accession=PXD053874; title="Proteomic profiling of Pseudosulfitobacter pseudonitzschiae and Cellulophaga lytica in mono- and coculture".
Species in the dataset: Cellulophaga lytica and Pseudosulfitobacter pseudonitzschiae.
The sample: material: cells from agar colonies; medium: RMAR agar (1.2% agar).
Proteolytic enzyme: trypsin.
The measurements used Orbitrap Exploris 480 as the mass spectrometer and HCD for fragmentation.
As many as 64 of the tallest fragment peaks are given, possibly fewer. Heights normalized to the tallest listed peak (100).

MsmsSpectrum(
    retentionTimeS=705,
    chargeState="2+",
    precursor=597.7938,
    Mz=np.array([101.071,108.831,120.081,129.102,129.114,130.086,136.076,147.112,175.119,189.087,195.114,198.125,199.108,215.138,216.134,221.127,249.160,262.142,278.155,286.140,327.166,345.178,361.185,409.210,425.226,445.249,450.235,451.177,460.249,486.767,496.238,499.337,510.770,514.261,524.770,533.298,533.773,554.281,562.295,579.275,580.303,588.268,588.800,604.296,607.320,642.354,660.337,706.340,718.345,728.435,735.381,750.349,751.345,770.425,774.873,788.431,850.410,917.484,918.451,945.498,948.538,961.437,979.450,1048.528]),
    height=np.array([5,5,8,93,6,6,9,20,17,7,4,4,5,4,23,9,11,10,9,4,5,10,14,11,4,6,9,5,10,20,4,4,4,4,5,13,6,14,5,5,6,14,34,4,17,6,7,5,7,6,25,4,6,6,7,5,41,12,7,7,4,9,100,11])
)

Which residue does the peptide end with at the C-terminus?
Residue: arginine (R).

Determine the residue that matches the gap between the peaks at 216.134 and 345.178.
Observed 129.044, residue mass 129.043, matched to glutamate (E).

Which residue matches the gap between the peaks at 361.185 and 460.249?
The gap comes to 99.064. The residue that fits is valine (V), residue mass 99.068.

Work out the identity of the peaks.
y8	979.450
y7	850.410
y6	735.381
b2	216.134
y1	175.119
y5	607.320
b5	588.268
y9++	554.281
y3	361.185
b3	345.178
y4	460.249
y8-H2O	961.437
imm. F	120.081
y6-NH3	718.345
imm. R	129.114
imm. Q	101.071
b3-H2O	327.166
b2-NH3	199.108
b2-H2O	198.125
int. VGE	286.140

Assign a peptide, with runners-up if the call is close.
SKEDQFVGER (prob. 0.99)
Likely co-fragmented peptide: ELRDKQFMK/2 at m/z 597.82, with y1 147.112, y2 278.155, y3 425.226, b4 514.261, b7 917.484, b8 1048.528